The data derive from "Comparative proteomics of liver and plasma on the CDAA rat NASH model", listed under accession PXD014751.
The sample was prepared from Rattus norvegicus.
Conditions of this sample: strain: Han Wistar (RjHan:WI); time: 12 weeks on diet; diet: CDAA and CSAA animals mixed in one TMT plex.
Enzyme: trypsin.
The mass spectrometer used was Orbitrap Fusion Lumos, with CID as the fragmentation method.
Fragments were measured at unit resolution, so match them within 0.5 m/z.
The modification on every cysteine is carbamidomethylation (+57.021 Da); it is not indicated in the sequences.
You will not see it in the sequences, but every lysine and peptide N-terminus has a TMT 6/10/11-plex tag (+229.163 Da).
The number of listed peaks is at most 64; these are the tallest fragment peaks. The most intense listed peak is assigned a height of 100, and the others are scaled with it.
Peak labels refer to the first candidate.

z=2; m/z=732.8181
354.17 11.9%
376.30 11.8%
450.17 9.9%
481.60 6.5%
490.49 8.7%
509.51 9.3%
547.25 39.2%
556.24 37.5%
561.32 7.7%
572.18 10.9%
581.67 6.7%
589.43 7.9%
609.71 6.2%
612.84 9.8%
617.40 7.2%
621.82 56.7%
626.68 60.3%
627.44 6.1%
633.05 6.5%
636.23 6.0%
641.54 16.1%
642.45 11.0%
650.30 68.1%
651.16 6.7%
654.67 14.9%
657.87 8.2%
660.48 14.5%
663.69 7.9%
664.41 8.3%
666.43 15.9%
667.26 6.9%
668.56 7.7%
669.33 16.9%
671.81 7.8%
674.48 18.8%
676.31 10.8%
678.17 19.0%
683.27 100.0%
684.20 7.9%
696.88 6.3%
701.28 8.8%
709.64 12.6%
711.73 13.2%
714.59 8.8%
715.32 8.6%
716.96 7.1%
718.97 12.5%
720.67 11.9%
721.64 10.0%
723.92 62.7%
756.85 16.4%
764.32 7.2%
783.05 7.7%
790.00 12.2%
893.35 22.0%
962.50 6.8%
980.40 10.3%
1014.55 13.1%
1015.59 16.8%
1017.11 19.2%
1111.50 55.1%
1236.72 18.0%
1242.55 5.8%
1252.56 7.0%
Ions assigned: parent-H2O++ = 723.92 | b9 = 1111.50 | b7 = 893.35 | y10 = 1015.59 | y3 = 354.17 | y5 = 572.18 | b8 = 980.40 | b2 = 450.17 | y6 = 701.28 | b6 = 764.32 | b8-H2O = 962.50 | b4 = 636.23 | b10 = 1242.55
Assignment: YGGEGAESMMGF, secure
Precursor mass error: -3.2 ppm; Matched intensity: 22%; Backbone bonds with an ion: 7 of 11; Protein: 2-oxoadipate dehydrogenase complex component E1 (Dhtkd1, Q4KLP0); Protein positions: 190-201; Species: Rattus norvegicus; Observed mass: 1463.622 Da; Termini: one end was not made by the enzyme; Order taken from the database: Y1-G2, G3-E4, G5-A6, G11-F12